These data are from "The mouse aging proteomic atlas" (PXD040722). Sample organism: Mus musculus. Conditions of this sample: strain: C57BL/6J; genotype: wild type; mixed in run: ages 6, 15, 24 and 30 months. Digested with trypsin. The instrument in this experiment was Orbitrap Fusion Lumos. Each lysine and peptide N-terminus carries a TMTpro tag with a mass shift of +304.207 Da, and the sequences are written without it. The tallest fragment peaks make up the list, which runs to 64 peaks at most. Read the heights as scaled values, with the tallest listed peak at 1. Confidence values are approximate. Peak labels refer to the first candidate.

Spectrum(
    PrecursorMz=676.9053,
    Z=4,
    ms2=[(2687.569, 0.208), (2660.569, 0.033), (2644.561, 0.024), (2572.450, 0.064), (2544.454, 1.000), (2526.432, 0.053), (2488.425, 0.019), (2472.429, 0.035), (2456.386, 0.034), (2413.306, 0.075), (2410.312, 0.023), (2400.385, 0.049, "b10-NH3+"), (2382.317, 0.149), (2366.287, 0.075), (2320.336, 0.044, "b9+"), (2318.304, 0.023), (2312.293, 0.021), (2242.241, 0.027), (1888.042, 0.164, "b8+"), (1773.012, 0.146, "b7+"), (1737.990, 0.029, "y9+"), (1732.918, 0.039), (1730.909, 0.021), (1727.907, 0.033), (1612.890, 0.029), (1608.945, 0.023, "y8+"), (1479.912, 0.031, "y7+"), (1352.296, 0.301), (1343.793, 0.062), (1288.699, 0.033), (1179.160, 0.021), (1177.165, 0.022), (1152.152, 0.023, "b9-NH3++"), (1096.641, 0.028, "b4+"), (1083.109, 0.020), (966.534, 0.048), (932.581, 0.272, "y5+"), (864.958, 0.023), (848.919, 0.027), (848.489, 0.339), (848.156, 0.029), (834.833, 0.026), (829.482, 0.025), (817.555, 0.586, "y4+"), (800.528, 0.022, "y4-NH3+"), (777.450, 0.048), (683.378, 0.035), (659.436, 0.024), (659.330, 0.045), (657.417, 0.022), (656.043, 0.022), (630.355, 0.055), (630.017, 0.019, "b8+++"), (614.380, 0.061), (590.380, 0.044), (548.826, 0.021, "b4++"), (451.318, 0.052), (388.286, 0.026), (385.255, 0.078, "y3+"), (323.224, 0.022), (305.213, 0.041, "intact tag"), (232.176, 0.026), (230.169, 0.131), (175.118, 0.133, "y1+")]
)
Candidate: TKEEEKDDKPIR, 0.99
Modifications: only the fixed ones; Elemental formula: C94[13C]28H206N22[15N]8O36; Theoretical neutral mass: 2703.5913 Da; Precursor error: +0.3 ppm; Explained intensity: 32%; Taxon: Mus musculus; Order taken from the database: T1-E3, K6-D7, P10-I11